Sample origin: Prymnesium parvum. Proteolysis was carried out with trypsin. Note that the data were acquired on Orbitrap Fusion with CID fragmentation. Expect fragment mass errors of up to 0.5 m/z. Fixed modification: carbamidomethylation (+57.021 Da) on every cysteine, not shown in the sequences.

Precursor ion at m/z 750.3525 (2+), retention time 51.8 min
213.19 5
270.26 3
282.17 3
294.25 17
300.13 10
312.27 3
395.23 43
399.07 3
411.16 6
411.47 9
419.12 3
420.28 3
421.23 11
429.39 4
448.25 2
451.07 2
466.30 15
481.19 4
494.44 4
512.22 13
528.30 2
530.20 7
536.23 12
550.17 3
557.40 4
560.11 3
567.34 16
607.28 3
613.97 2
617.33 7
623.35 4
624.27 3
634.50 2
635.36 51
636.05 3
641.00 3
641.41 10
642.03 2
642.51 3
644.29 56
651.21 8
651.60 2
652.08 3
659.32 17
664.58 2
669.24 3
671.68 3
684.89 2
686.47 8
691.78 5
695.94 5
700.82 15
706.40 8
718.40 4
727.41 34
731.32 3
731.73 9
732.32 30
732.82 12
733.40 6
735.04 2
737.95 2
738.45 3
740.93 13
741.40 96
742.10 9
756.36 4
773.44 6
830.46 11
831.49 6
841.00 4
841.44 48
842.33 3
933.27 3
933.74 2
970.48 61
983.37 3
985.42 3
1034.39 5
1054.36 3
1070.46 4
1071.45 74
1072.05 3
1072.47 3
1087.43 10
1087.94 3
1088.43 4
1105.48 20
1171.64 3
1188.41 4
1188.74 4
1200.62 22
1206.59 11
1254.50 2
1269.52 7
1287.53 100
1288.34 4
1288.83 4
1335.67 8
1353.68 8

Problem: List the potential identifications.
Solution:
1. VLSETENCTATFK (confidence 99%)

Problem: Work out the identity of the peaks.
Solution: 213.19 b2, 282.17 b3-18, 294.25 y2, 300.13 b3, 395.23 y3, 411.16 b4-18, 421.23 y7^2, 429.39 b4, 448.25 y4-18, 466.30 y4, 512.22 b5-18, 536.23 y9^2, 567.34 y5, 635.36 y11-18^2, 641.41 b6-18, 644.29 y11^2, 659.32 b6, 700.82 y12^2, 727.41 y6, 741.40 p-18^2, 756.36 b7-17, 773.44 b7, 841.44 y7, 842.33 y7 iso1, 970.48 y8, 1034.39 b9, 1071.45 y9, 1087.43 b10-18, 1105.48 b10, 1200.62 y10, 1206.59 b11, 1269.52 y11-18, 1287.53 y11, 1288.34 y11 iso1, 1335.67 b12-18, 1353.68 b12

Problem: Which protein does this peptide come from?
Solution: Elongation factor Tu (AB1Y20_009925, A0AB34K1T4), residues 87 to 99.

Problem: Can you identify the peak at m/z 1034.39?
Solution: The ion b9 gives the peak at m/z 1034.39; it corresponds to the first 9 residues (VLSETENCT), charge 1+.

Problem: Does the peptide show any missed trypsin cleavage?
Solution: No site was missed.